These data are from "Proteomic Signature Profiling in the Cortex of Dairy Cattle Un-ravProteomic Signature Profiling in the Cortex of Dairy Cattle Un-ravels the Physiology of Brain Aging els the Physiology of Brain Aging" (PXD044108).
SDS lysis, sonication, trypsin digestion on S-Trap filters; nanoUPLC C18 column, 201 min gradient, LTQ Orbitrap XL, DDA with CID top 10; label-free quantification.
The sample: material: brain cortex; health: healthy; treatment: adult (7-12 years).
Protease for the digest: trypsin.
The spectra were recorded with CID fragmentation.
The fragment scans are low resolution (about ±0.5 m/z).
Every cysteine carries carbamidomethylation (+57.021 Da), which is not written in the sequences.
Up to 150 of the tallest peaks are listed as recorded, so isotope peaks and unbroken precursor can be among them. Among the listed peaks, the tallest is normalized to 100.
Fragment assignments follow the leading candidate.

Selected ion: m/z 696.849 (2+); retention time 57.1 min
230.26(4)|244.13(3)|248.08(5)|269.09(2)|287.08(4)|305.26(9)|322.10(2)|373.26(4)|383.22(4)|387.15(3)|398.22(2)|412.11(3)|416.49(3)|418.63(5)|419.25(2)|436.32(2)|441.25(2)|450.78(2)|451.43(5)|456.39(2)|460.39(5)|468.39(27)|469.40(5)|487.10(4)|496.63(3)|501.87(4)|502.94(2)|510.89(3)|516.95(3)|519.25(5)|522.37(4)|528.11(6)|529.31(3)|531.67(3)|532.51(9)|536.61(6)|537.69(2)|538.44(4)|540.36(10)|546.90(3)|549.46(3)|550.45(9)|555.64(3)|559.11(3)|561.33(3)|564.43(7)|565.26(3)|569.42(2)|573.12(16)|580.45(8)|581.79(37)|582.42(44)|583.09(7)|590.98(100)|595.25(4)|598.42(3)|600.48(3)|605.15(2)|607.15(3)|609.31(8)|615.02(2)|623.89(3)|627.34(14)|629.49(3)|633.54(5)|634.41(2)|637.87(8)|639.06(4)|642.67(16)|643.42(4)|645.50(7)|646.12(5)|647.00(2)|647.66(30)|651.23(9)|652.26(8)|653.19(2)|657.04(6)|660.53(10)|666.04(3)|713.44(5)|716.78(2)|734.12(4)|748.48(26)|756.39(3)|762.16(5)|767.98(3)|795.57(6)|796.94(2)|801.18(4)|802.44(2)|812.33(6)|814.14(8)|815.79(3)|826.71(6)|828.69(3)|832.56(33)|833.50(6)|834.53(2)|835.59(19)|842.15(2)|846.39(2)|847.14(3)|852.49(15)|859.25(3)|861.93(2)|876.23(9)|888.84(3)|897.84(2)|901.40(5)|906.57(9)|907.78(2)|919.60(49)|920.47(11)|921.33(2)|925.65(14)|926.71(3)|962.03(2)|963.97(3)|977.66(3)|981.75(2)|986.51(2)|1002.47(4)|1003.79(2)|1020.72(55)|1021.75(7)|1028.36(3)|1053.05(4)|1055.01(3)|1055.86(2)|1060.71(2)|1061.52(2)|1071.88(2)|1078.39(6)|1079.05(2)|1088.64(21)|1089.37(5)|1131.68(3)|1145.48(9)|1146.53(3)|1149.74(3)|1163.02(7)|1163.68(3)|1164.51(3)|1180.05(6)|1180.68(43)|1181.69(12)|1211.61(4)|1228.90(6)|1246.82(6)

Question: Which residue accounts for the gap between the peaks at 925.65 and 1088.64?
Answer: The difference is 162.99, which corresponds to tyrosine (Y), residue mass 163.06.

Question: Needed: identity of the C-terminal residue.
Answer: Lysine, written K.

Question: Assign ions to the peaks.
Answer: 305.26 [y3]; 468.39 [y4]; 832.56 [y7]; 919.60 [y8]; 1020.72 [y9]; 1180.68 [y10]; 590.98 [y10^2+]; 647.66 [y11^2+]; 373.26 [b3]; 561.33 [b5]; 925.65 [b8]; 1088.64 [b9]; 230.26 [y2-H2O]; 1163.68 [y10-NH3]; 456.39 [b4-H2O]; 469.40 [y4 M+1]; 833.50 [y7 M+1]; 920.47 [y8 M+1]; 926.71 [b8 M+1]; 1021.75 [y9 M+1]; 1181.69 [y10 M+1]

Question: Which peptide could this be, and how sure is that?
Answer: VICTSHNLYGTK [0.99]

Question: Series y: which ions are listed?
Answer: y3, y4, y7, y8, y9, y10 and y11.